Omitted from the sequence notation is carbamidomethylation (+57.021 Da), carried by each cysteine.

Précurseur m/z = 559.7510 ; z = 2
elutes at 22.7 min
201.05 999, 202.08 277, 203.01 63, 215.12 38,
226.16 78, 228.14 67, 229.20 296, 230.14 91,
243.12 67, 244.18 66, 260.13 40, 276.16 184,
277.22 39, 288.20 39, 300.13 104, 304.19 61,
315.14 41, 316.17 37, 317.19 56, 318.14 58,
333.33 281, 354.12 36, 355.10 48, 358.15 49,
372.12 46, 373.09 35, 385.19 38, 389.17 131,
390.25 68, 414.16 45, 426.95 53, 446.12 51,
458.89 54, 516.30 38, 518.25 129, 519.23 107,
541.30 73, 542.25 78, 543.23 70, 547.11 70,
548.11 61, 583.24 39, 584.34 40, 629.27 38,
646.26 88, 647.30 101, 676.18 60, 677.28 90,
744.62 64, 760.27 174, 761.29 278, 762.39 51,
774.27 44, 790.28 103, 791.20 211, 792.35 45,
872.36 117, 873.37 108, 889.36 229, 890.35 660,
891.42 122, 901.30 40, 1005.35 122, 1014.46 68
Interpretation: SDDAM(+15.99)HIWK
Confidence: very likely
PTMs: oxidation on M5; Molecular formula: C48H71N13O16S; Backbone bonds with an ion: 4 of 8; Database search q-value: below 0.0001; Observed mass: 1117.487 Da; Order taken from the database: S1-D3, H6-I7, W8-K9
Peak labels: 333.33: y2, 583.24: y4, 318.14: b3, 389.17: b4, 315.14: y2-H2O, 1014.46: y8-NH3, 300.13: b3-H2O, 518.25: b5-H2O

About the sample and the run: Sample organism: Bacillus subtilis subsp. subtilis NCIB 3610 = ATCC 6051 = DSM 10. Sample conditions: strain: NCIB 3610; material: pellicle biofilm cells; time: 32 h. Peptides were produced with trypsin as the protease. Fragmented using HCD. Fragment m/z values are accurate only to about 0.5.